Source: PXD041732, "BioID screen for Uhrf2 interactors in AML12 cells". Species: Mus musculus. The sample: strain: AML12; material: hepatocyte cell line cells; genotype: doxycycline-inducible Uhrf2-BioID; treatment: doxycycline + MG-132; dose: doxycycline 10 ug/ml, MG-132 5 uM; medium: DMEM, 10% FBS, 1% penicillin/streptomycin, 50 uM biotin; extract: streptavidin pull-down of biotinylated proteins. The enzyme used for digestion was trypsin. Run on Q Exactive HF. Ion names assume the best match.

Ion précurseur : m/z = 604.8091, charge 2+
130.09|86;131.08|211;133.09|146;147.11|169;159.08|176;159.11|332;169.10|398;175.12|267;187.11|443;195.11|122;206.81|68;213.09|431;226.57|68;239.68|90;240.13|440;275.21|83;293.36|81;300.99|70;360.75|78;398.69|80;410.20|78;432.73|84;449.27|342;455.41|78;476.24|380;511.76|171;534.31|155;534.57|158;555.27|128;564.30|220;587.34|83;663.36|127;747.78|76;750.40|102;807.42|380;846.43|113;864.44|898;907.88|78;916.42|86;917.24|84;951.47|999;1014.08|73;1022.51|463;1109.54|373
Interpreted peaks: 147.11 -> y1 +K, 275.21 -> y2 +K, 449.27 -> y4 +SS, 564.30 -> y5 +D, 663.36 -> y6 +V, 750.40 -> y7 +S, 807.42 -> y8 +G, 864.44 -> y9 +G, 432.73 -> y9++, 951.47 -> y10 +S, 476.24 -> y10++, 1022.51 -> y11 +A, 511.76 -> y11++, 1109.54 -> y12 +S, 555.27 -> y12++, 187.11 -> b2 +VS, 130.09 -> y1-NH3, 846.43 -> y9-H2O, 169.10 -> b2-H2O, 240.13 -> b3-H2O, 159.11 -> a2, 131.08 -> internal SA-CO, 159.08 -> internal SA
Peptide candidates:
1) VSASGGSVDSSKK: 99%
Chemical formula: C48H85N15O21 | Matched intensity: 74% | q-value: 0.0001 | Taxon: Mus musculus | Residues the ladder does not order: none